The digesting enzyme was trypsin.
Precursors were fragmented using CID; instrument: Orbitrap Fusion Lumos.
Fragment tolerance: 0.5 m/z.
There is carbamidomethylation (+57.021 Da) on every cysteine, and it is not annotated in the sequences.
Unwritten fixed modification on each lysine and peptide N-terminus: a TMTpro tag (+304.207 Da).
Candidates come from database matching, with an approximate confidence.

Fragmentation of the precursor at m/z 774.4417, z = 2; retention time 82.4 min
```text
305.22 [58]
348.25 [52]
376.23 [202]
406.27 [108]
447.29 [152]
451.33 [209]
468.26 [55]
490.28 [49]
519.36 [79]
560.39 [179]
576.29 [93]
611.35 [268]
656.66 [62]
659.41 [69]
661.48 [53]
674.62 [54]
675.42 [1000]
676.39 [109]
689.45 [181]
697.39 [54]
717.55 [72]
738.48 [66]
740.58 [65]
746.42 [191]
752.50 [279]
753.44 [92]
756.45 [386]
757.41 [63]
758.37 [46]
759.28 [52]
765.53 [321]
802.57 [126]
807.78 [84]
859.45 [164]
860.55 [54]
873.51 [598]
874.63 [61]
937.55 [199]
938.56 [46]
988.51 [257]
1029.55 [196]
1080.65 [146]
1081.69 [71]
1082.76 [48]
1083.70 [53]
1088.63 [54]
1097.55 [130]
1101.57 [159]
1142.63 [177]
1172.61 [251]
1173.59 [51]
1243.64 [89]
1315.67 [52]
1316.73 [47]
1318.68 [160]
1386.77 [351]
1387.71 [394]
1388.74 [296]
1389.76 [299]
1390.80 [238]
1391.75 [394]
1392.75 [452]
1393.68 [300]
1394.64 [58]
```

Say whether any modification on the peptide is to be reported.
Nope.

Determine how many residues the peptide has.
8 residues long.

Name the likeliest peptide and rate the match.
- AALDVYCK: 0.99

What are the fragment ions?
348.25 → a1
376.23 → b1
447.29 → b2
451.33 → y1
560.39 → b3
611.35 → y2
675.42 → b4
676.39 → b4 iso1
756.45 → y3-18 or b5-18
765.53 → precursor-18^2
873.51 → y4
874.63 → y4 iso1
937.55 → b6
938.56 → b6 iso1
988.51 → y5
1083.70 → y6-18
1097.55 → b7
1101.57 → y6
1172.61 → y7
1173.59 → y7 iso1

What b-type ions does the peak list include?
b1, b2, b3, b4, b6 and b7.